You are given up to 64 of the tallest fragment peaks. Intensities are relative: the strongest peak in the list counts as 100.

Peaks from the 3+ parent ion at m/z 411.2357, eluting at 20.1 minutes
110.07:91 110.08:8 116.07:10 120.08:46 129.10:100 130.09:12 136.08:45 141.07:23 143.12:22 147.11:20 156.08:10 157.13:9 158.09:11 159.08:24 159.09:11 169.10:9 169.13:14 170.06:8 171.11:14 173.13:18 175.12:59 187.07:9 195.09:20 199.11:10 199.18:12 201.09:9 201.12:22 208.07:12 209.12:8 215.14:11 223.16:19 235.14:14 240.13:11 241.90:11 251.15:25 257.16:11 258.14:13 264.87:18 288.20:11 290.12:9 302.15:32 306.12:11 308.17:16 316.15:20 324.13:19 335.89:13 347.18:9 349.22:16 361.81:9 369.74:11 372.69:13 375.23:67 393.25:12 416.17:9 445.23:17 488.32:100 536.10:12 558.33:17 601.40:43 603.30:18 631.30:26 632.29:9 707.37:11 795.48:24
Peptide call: GEHLGHLITVR
P(correct): 0.99
Alternatives: none found
Calculated monoisotopic mass: 1230.6833 Da
Mass error: +1.6 ppm
Share of listed intensity explained: 45%
Cleavages seen: 8 of 10
Protein: DNA replication licensing factor MCM7 (MCM7, A0A2J8FQH5)
Species: Verticillium dahliae
Observed mass: 1230.685 Da
Ion assignments:
488.32 y4+
110.07 imm. H
375.23 y3+
175.12 y1+
601.40 y5+
631.30 b6+
795.48 y7+
159.08 a2+
316.15 b6++
324.13 b3+
603.30 a6+
445.23 HLGH internal
308.17 HLG internal
349.22 y9+++
372.69 b7++
306.12 b3-H2O+
158.09 y1-NH3+
257.16 y2-NH3+
369.74 y6++
187.07 b2+

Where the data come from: Peptides were produced with trypsin as the protease. Which instrument and fragmentation? Q Exactive and HCD.